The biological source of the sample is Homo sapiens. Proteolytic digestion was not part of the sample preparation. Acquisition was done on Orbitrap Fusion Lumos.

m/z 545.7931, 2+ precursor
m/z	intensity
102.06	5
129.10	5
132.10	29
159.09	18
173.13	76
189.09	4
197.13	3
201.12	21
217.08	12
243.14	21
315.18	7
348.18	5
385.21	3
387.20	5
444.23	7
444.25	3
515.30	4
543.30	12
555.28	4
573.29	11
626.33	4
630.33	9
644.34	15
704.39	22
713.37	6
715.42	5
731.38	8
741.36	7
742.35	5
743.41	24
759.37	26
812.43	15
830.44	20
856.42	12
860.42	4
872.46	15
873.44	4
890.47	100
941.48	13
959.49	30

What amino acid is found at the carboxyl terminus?
Leucine or isoleucine (L/I)

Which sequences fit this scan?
{"SLWKEVSEL": "firm, 99%"}

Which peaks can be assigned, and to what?
- 890.47: y7
- 173.13: a2
- 959.49: b8
- 132.10: y1
- 743.41: b6
- 704.39: y6
- 201.12: b2
- 243.14: y2-18
- 830.44: b7
- 159.09: imm. W
- 644.34: b5
- 812.43: b7-18
- 872.46: y7-18
- 941.48: b8-18
- 217.08: int. SE
- 543.30: int. WKEV
- 315.18: int. WK
- 444.23: int. WKE
- 102.06: imm. E
- 715.42: a6
- 348.18: y3
- 387.20: b3
- 626.33: b5-18
- 515.30: b4
- 873.44: y7-17
- 189.09: int. SE-28
- 444.25: int. KEVS

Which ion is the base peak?
The ion observed at m/z 890.47 is y7. It represents the last 7 residues (WKEVSEL), charge 1+.